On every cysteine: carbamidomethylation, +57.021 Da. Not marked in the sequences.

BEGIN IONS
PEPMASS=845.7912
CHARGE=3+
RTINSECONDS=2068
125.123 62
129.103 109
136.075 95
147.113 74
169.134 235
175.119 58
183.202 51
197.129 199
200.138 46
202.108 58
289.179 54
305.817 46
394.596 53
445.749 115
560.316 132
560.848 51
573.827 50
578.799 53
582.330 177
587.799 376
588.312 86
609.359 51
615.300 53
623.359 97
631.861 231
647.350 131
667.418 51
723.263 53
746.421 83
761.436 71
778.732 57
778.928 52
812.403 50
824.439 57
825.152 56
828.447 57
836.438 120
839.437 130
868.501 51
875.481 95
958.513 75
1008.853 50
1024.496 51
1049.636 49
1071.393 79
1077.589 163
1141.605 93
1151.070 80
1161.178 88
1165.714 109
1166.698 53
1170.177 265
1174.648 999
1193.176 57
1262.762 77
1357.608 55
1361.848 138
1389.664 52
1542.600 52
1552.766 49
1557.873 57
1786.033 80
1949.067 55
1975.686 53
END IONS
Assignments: 129.103 (y1-H2O), 147.113 (y1), 169.134 (a2), 197.129 (b2), 578.799 (y11-H2O²⁺), 587.799 (y11²⁺), 631.861 (b12²⁺), 836.438 (y16-NH3²⁺)
Sequences that fit:
  VPPTVQKPTTVNVPTTEVSPTSQK - 60%
Observed mass: 2534.352 Da

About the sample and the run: Sample species: Homo sapiens. The protease here was trypsin. Fragmentation method: HCD.